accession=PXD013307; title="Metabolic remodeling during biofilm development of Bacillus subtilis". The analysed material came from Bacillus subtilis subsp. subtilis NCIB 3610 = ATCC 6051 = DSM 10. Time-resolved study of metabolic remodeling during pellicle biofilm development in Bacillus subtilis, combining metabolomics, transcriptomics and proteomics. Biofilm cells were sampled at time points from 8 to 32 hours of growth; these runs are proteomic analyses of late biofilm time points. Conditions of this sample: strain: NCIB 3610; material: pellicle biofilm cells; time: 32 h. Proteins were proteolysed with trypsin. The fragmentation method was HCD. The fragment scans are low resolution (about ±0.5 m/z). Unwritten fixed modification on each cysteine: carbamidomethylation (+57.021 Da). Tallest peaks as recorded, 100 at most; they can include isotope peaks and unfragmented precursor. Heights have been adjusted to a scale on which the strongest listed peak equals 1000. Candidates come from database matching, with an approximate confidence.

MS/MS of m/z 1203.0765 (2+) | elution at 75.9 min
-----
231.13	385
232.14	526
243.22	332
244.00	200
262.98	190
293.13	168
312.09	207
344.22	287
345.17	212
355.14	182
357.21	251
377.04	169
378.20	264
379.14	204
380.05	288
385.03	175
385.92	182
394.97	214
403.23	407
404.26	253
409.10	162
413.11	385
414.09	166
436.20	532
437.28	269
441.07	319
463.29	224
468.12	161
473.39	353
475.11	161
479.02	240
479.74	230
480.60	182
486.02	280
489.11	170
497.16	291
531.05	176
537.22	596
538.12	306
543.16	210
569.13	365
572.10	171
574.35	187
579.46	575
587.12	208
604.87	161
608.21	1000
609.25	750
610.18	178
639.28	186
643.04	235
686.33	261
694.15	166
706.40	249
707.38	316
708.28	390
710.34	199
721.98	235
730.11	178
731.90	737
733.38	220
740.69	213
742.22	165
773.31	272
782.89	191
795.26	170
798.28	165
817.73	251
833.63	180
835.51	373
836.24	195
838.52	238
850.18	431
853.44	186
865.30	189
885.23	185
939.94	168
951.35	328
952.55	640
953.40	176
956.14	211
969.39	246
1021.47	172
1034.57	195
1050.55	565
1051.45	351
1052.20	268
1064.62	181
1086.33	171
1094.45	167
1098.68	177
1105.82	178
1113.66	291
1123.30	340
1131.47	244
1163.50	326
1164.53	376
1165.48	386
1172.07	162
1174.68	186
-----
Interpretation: ELCTTYDVLM(ox)IVDEVATGFGR
Probability: 99%
Chemical formula: C104H165N25O36S2
Precursor mass error: +3.9 ppm
Matched intensity: 22%
Bond coverage: 11 of 20
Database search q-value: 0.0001
Taxon: Bacillus subtilis
Precursor neutral mass: 2404.138 Da
Residues whose order the peaks leave open: E1-L2, T4-M10, G18-F19, G20-R21
Fragment annotation:
608.21: y6
537.22: y5
1050.55: y10
436.20: y4
232.14: y2
403.23: b3
1051.45: y10 13C
243.22: b2
951.35: y9
1163.50: y11
707.38: y7
587.12: b5-H2O
836.24: y8
865.30: b7-H2O
385.03: b3-H2O